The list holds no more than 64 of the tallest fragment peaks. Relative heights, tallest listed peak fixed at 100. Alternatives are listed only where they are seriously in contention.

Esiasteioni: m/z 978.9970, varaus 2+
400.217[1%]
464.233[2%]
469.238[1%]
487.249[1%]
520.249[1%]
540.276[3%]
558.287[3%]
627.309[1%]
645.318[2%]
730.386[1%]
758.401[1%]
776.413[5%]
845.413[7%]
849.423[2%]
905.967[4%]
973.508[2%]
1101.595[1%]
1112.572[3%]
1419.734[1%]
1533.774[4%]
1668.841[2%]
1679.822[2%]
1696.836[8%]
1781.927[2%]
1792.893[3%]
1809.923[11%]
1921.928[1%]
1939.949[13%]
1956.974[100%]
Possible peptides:
  YREAPIDKKGNFNYIE (0.99)
Precursor error: +2.7 ppm
Cleavages seen: 9 of 15
Neutral mass: 1955.979 Da
Order taken from the database: Y1-A4, P5-I6, G10-F12
Peak identities:
ion	m/z
p	1956.974
b15	1809.923
b14	1696.836
b7	845.413
b13	1533.774
y9	1112.572
b15-NH3	1792.893
a15	1781.927
b8	973.508
a14	1668.841
b14-NH3	1679.822
b9	1101.595
b12	1419.734
b4	520.249
b6	730.386

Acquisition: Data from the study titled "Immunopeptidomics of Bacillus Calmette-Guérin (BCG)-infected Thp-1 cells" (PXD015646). Sample conditions: organism: Homo sapiens infected with Mycobacterium bovis BCG; strain: THP-1; material: macrophage-like cells (PMA-differentiated); treatment: infection with BCG-GFP; extract: HLA class I-bound peptides (W6/32 immunoprecipitation); fraction: pooled even HPLC fractions. The peptides went into the measurement without being digested by a protease. Acquisition was done on Orbitrap Fusion Lumos.